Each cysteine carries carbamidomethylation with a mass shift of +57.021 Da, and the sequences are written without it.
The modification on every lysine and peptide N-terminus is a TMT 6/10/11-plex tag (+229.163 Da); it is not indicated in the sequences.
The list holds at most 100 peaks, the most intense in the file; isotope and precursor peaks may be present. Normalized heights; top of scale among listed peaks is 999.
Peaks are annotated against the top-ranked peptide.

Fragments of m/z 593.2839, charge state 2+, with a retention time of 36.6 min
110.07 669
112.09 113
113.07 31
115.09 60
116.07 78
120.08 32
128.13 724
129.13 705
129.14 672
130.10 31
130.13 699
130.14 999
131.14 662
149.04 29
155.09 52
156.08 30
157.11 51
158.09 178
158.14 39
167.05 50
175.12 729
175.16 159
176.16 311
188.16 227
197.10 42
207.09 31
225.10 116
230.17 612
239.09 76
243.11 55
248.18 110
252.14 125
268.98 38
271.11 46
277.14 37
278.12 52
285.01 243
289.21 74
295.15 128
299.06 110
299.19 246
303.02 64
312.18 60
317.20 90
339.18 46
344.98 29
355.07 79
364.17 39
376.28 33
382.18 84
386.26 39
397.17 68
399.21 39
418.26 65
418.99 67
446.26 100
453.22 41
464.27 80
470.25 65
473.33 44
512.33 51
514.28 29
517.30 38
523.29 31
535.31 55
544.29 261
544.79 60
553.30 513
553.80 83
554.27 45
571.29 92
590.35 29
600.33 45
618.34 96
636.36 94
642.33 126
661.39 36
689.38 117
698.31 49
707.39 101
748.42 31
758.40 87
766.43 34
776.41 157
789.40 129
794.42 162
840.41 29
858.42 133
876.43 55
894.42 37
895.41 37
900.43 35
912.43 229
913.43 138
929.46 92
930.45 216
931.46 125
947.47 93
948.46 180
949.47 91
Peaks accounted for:
mz,ion
175.12,y1
312.18,y2
399.21,y3
470.25,y4
571.29,y5
642.33,y6
789.40,y7
397.17,b1
157.11,y1-H2O
158.09,y1-NH3
295.15,y2-NH3
382.18,y3-NH3
453.22,y4-NH3
554.27,y5-NH3
446.26,b2-H3PO4
517.30,b3-H3PO4
618.34,b4-H3PO4
698.31,b4-H2O
689.38,b5-H3PO4
776.41,b6-H3PO4
544.29,precursor-H3PO4^2
110.07,immonium H
112.09,immonium R-NH3
120.08,immonium F
230.17,tag ion
128.13,reporter
129.13,reporter
129.14,reporter
130.13,reporter
130.14,reporter
131.14,reporter
Potential peptides:
* S(ph)FATASHR | firm
Modifications: phosphorylation on S1; Calculated monoisotopic mass: 1184.5542 Da; Error: -0.8 ppm; Bonds covered: 7 of 7; Protein: Bcl-2-associated transcription factor 1 (BCLAF1, Q9NYF8); Species: Homo sapiens

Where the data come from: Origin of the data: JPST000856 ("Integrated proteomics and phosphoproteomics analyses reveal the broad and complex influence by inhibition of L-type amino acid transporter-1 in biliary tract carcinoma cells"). The sample derives from Homo sapiens. Sample details: strain: KKU-100; material: biliary tract cancer cells; extract: IMAC phosphopeptide enrichment. The digesting enzyme was trypsin. Instrument: Q Exactive.